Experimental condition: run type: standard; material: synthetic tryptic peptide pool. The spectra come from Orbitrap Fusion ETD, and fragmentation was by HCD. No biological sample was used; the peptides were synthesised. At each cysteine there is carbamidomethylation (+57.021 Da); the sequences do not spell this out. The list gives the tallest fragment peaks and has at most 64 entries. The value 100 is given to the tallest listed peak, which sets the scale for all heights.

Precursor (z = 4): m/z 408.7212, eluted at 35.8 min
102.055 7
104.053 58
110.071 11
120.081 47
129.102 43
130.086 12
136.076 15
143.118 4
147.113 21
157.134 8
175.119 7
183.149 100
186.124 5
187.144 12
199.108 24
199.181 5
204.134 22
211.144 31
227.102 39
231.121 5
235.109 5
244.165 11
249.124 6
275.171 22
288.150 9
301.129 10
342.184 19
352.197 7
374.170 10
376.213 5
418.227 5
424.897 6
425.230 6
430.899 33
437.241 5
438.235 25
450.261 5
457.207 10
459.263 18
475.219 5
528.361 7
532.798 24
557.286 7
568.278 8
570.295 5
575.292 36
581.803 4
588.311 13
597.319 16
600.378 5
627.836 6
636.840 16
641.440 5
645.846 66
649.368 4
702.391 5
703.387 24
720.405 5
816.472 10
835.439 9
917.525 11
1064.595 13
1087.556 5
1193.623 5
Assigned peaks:
147.113  y1
204.134  y2
275.171  y3
438.235  y4
575.292  y5
288.150  y5²⁺
703.387  y6
352.197  y6²⁺
816.472  y7
917.525  y8
459.263  y8²⁺
1064.595  y9
532.798  y9²⁺
1193.623  y10
597.319  y10²⁺
645.846  y11²⁺
430.899  y11³⁺
702.391  y12²⁺
342.184  b3
568.278  b5
129.102  y1-H2O
130.086  y1-NH3
186.124  y2-H2O
450.261  y8-H2O²⁺
588.311  y10-H2O²⁺
636.840  y11-H2O²⁺
183.149  int(PL-CO)
199.108  int(PE-CO)
211.144  int(PL)
227.102  int(PE)
235.109  int(YA)
249.124  int(FT)
301.129  int(HY)
374.170  int(PEF)
437.241  int(PLPE)
475.219  int(PEFT)
102.055  imm E
104.053  imm M
110.071  imm H
120.081  imm F
136.076  imm Y
Possible identities:
* MPLPEFTIKHYAGK [confident]
Calculated monoisotopic mass: 1630.8541 Da
Mass error: +1.0 ppm
Share of listed intensity explained: 85%
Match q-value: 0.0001